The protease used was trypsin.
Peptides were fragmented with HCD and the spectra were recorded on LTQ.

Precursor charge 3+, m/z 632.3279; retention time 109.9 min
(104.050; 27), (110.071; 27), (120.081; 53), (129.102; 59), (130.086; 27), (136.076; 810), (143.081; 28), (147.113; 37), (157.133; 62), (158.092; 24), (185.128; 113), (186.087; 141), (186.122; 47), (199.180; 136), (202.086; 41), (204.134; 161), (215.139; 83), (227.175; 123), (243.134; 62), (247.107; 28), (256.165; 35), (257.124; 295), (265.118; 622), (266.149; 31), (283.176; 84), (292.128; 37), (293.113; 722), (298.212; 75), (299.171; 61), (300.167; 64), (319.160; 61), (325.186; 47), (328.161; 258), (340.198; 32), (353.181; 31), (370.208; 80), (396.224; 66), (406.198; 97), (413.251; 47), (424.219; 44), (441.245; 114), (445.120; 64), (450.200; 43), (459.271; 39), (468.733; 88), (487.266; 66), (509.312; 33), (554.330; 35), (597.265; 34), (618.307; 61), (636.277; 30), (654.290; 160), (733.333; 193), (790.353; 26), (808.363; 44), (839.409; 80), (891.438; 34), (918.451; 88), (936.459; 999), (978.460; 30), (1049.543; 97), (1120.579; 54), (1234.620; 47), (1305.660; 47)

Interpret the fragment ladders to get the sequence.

The neutral mass of the precursor (m/z 632.3279, 3+) is 1893.962 Da.

The y series is read from the C-terminus and starts from water plus a proton (19.018):
y1 147.113: +128.095 = K
y2 204.134: +57.021 = G
y3 319.160: +115.026 = D
y4 450.200: +131.040 = M
y5 597.265: +147.065 = F
y6 654.290: +57.025 = G
y7 839.409: +185.119 = K(+57.02)
y8 936.459: +97.050 = P
y9 1049.543: +113.084 = L/I
y10 1120.579: +71.036 = A
y11 1234.620: +114.041 = N
y12 1305.660: +71.040 = A
From the last y ion to the intact peptide (MH+): 589.31 = a gap of unknown composition

b series read N-terminus first; origin at a proton (1.007):
b2 293.113: +292.106 = a gap consistent with E + Y
b3 406.198: +113.085 = L/I

Joining the ladders at b 406.198 and y 1305.660: 184.12 = a gap consistent with A + L/I

Partial sequence: {292.106}L{184.12}ANALPK(cam)GFMDGK. Leu and Ile weigh the same, so both are written L.

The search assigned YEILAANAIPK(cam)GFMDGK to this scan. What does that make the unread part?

YE accounts for the 292.106 gap (calc. 292.106).
LA accounts for the 184.12 gap (calc. 184.121).
Whole peptide: calculated 1893.966 Da, measured 1893.962.

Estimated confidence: 0.90
Assignments: y8+ at 936.459, imm Y at 136.076, b2+ at 293.113, a2+ at 265.118, int(AAN) at 257.124, int(AANA) at 328.161, int(PK(cam)GFMD) at 733.333, y2+ at 204.134, y6+ at 654.290, int(AN) at 186.087, int(IL-CO) at 199.180, int(IL) at 227.175, int(LA) at 185.128, b3+ at 406.198, y9+ at 1049.543, y8-H2O+ at 918.451, y8++ at 468.733, int(PK(cam)) at 283.176, int(EI-CO) at 215.139, y7+ at 839.409, int(LAAN) at 370.208, int(ILA) at 298.212, int(PK(cam)GF) at 487.266, int(NAIP) at 396.224, int(LA-CO) at 157.133, int(EI) at 243.134, int(NAI) at 299.171, y3+ at 319.160, int(PK(cam)GFM) at 618.307, y1-H2O+ at 129.102, y10+ at 1120.579, imm F at 120.081, y12+ at 1305.660, y2-H2O+ at 186.122, y11+ at 1234.620, y4+ at 450.200, y1+ at 147.113, int(LAA) at 256.165, y5+ at 597.265, int(PK(cam)G) at 340.198, y6-H2O+ at 636.277, int(AA) at 143.081, y1-NH3+ at 130.086, int(AN-CO) at 158.092